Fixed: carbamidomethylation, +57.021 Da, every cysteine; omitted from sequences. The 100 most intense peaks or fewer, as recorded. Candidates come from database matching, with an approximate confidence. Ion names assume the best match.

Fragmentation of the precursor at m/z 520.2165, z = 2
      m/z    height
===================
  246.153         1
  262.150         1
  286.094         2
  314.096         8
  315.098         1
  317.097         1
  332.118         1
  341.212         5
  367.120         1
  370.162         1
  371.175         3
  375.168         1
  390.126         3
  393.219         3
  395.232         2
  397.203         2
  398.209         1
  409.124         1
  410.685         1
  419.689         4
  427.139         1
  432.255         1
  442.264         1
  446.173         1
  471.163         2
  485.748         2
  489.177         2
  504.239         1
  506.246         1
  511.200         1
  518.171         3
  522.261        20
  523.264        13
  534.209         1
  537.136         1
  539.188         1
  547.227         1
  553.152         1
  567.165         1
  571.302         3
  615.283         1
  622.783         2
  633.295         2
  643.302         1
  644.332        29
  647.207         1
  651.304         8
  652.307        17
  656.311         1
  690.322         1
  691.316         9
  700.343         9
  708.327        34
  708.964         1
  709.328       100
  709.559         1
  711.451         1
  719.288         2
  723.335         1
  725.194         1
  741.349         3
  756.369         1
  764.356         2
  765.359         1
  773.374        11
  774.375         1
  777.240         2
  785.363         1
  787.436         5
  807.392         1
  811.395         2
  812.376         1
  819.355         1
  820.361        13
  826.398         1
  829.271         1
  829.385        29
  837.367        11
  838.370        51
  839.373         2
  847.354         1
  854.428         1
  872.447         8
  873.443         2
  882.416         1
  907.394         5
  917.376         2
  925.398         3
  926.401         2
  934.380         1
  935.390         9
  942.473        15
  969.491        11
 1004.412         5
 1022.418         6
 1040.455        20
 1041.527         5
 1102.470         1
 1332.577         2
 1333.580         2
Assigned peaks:
y2 246.153
b3-H2O 314.096
b3-H2O 13C 315.098
y3 393.219
b5 518.171
y4 522.261
y4 13C 523.264
y5-H2O 633.295
b6 647.207
y5 651.304
y6-H2O 690.322
y6 708.327
y7-H2O 819.355
y7 837.367
Assignment: DSEGEEFAR
Conf.: very high, 99%
Chemical formula: C42H62N12O19
Theoretical neutral mass: 1038.4254 Da
Matched intensity: 19%
Backbone bonds with an ion: 6 of 8
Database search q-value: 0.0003
Observed mass: 1038.418 Da
Order not shown by the fragments: D1-S2, A8-R9

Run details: In terms of species, the sample is from Periconia digitata. Experimental condition: strain: Y3 (CNCM I-4278); material: mycelium. Proteins were digested with trypsin. Run on timsTOF Pro.